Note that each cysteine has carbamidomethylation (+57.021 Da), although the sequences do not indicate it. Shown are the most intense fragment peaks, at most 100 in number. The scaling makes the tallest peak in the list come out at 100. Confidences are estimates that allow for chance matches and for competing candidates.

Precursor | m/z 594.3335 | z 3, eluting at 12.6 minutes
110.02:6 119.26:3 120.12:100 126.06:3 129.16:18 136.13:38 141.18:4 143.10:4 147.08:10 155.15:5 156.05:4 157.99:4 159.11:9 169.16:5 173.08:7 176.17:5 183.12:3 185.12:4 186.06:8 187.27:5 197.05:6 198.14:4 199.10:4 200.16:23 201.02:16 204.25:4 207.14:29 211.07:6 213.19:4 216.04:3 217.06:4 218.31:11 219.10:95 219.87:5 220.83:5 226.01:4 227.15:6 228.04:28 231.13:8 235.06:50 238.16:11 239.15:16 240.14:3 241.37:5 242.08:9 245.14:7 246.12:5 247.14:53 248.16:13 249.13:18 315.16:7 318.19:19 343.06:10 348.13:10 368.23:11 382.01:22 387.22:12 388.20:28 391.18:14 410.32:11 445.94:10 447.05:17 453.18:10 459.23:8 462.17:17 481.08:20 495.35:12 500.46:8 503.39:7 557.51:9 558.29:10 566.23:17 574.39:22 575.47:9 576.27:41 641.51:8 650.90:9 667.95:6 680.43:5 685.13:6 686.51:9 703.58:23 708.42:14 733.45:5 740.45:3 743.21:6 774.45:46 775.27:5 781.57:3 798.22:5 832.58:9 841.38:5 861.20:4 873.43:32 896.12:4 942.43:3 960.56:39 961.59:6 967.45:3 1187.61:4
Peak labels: [(147.08, "y1"), (388.20, "y3"), (503.39, "y4"), (574.39, "y5"), (774.45, "y7"), (873.43, "y8"), (960.56, "y9"), (1187.61, "y11"), (650.90, "y12++"), (841.38, "y15++"), (247.14, "b2"), (318.19, "b3"), (708.42, "b6"), (129.16, "y1-H2O"), (832.58, "y15-H2O++"), (576.27, "b5-H2O"), (445.94, "b8-H2O++"), (495.35, "b9-H2O++"), (219.10, "a2"), (680.43, "a6"), (120.12, "imm. F"), (136.13, "imm. Y"), (575.47, "y5 M+1"), (775.27, "y7 M+1"), (961.59, "y9 M+1")]
Peptide: VFAYINISVAEADLKK - 0.99
Molecular formula: C83H133N19O24
Precursor error: +0.9 ppm
Matched intensity: 48%
Backbone bonds with an ion: 13 of 15
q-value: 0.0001
Observed mass: 1779.979 Da
Order taken from the database: A10-E11, L14-K15

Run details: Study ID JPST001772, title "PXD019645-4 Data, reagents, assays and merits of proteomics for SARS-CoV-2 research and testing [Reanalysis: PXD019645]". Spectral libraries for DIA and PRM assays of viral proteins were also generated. For digestion, trypsin was used. These spectra were measured on Orbitrap Fusion Lumos. Fragments were measured at unit resolution, so match them within 0.5 m/z.